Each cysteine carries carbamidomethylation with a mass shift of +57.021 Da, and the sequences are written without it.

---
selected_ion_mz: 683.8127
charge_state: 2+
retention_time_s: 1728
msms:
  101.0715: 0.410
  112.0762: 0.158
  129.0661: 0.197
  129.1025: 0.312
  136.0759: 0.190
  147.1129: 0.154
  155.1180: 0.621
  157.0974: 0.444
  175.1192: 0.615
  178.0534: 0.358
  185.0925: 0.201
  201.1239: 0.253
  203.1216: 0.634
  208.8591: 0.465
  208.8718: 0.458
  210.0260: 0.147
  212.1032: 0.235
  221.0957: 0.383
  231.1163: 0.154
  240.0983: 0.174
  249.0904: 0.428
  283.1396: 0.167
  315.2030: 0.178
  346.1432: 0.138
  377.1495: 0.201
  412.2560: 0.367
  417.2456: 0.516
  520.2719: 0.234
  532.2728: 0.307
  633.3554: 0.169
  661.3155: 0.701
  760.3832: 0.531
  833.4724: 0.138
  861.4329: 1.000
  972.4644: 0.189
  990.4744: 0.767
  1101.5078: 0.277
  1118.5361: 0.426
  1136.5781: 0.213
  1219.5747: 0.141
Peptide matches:
#1 M(+15.99)TQETVEDLER, confident, 99%
Mods: oxidation on M1 | Precursor mass error: +1.9 ppm | Cleavages seen: 9 of 10 | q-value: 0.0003 | Order not shown by the fragments: L9-E10
Peaks accounted for: 101.0715 = imm Q; 175.1192 = y1; 185.0925 = b2-CH4SO; 201.1239 = internal TV; 221.0957 = a2; 249.0904 = b2; 377.1495 = b3; 417.2456 = y3; 532.2728 = y4; 661.3155 = y5; 760.3832 = y6; 861.4329 = y7; 972.4644 = y8-H2O; 990.4744 = y8; 1101.5078 = y9-NH3; 1118.5361 = y9; 1219.5747 = y10

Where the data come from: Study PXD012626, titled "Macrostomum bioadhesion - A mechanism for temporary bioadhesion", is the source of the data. Source species: Macrostomum lignano. Recorded for this sample: strain: DV1; material: tail tissue; extract: deglycosylated. Protease used: trypsin. The peptide ions were fragmented by HCD; the mass spectrometer was Q Exactive.